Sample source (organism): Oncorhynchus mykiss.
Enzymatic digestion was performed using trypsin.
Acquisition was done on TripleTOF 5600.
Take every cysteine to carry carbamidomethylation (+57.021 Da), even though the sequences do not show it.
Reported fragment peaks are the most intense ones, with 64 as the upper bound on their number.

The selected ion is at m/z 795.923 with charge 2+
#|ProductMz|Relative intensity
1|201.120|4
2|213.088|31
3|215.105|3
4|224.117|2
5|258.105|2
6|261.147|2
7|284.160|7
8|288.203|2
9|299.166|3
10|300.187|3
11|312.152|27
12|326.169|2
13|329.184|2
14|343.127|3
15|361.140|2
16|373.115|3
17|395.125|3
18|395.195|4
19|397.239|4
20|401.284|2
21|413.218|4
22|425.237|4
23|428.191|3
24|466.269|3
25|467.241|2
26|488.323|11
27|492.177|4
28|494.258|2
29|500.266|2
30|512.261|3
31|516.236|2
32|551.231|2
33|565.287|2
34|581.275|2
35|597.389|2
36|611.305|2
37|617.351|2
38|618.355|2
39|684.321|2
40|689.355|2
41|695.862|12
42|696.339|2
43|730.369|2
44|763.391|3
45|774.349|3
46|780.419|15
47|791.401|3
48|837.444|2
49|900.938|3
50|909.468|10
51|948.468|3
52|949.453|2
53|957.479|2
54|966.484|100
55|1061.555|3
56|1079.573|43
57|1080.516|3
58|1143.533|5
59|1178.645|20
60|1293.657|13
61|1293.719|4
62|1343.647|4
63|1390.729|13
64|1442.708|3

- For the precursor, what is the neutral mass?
  The neutral mass is 1589.831 Da, from (m/z − 1.00728) × 2.

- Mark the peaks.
  288.203 -> y2 +LR; 401.284 -> y3 +L; 488.323 -> y4 +S; 617.351 -> y5 +E; 780.419 -> y6 +Y; 909.468 -> y7 +E; 966.484 -> y8 +G; 1079.573 -> y9 +L; 1178.645 -> y10 +V; 1293.657 -> y11 +D; 1390.729 -> y12 +P; 695.862 -> y12²⁺; 201.120 -> b2 +SL; 763.391 -> y6-NH3; 948.468 -> y8-H2O; 949.453 -> y8-NH3; 1061.555 -> y9-H2O; 395.195 -> b4-H2O; 494.258 -> b5-H2O; 213.088 -> int(PD); 312.152 -> int(PDV); 326.169 -> int(LPD); 425.237 -> int(LPDV); 611.305 -> int(PDVLGE)

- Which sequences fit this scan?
  SLPDVLGEYESLLR
Certainty: 0.99

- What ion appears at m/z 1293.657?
  m/z 1293.657 is identified as y11, representing the last 11 residues (DVLGEYESLLR), charge 1+.

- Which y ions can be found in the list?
  y2, y3, y4, y5, y6, y7, y8, y9, y10, y11 and y12.

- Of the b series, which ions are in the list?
  b2.